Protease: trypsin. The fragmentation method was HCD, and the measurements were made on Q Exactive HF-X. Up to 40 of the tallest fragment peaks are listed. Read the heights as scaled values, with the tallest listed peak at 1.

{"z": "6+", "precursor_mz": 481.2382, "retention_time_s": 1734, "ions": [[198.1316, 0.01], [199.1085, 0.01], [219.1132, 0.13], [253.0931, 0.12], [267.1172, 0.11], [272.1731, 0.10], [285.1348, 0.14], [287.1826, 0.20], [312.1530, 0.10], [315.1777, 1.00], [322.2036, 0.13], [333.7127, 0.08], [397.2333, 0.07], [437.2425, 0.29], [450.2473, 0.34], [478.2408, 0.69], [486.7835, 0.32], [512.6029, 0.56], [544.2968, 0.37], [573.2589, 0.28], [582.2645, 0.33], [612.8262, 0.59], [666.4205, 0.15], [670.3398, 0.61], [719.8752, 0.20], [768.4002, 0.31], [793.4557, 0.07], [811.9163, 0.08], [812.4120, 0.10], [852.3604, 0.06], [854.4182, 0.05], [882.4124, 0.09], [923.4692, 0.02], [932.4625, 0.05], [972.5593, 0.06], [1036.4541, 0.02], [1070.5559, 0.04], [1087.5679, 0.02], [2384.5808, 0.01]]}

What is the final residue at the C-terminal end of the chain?
Arginine, R.

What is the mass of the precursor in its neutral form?
Take the m/z, subtract 1.00728, multiply what remains by 6, and you get 2881.386 Da.

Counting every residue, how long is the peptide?
It has 25 residues.

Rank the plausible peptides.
{"RTGYEQFHSGPSPVDHDSLESKRPR": "confident, 99%"}

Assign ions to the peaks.
272.1731: y2 | 322.2036: y5^2 | 972.5593: y8 | 486.7835: y8^2 | 544.2968: y9^2 | 612.8262: y10^2 | 670.3398: y11^2 | 719.8752: y12^2 | 768.4002: y13^2 | 512.6029: y13^3 | 811.9163: y14^2 | 932.4625: y17^2 | 315.1777: b3 | 478.2408: b4 | 882.4124: b7 | 582.2645: b10^2 | 1070.5559: y9-NH3 | 923.4692: y17-H2O^2 | 573.2589: b10-H2O^2 | 287.1826: a3 | 450.2473: a4 | 854.4182: a7 | 253.0931: int(DH) | 285.1348: int(FH) | 312.1530: int(PVD) | 812.4120: y14^2+i

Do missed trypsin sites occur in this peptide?
No cut occurred after R1 and K22, so the count is 2.

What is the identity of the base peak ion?
Ion b3 is the peak at m/z 315.1777: the first 3 residues (RTG), charge 1+.

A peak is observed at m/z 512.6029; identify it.
m/z 512.6029 is identified as y13^3, representing the last 13 residues (PVDHDSLESKRPR), charge 3+.

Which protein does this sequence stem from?
Nuclear receptor corepressor 1 (Ncor1, Q5RIM6), residues 87 to 111.